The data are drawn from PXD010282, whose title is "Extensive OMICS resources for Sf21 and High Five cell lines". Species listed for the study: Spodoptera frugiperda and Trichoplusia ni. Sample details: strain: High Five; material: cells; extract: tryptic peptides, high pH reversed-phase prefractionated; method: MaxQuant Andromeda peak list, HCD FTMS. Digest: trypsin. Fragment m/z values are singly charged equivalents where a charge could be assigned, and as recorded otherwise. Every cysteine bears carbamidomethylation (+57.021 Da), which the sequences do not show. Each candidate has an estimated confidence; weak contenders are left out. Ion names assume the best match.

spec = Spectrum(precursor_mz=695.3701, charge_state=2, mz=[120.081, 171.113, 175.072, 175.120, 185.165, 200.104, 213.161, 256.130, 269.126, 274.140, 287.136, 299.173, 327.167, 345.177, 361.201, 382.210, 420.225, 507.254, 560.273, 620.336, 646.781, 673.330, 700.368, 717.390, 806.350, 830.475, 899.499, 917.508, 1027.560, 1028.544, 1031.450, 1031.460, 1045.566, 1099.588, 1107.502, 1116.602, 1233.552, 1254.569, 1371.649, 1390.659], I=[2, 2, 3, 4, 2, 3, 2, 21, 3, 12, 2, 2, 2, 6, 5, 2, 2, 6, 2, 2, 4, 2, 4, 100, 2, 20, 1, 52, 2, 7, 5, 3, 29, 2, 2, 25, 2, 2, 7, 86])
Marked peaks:
  175.12 y_1 +R
  420.23 y_4 +TSG
  507.25 y_5 +S
  620.34 y_6 +I
  717.39 y_7 +P
  830.48 y_8 +L
  917.51 y_9 +S
  1045.57 y_10 +Q
  1116.60 y_11 +A
  175.07 b_2 +SS
  274.14 b_3 +V
  345.18 b_4 +A
  560.27 b_6 +QS
  700.37 y_7-NH3
  899.50 y_9-H2O
  1027.56 y_10-H2O
  1028.54 y_10-NH3
  256.13 b_3-H2O
  327.17 b_4-H2O
  171.11 VA internal
  200.10 AQ internal
  269.13 AQS-H2O internal
  287.14 AQS internal
  299.17 VAQ internal
Peptide: SSVAQSLPISTSGR
Posterior probability: 0.99
Could also be: none in contention
Precursor mass error: -0.2 ppm
Bond coverage: 10 of 13
Taxon: Trichoplusia ni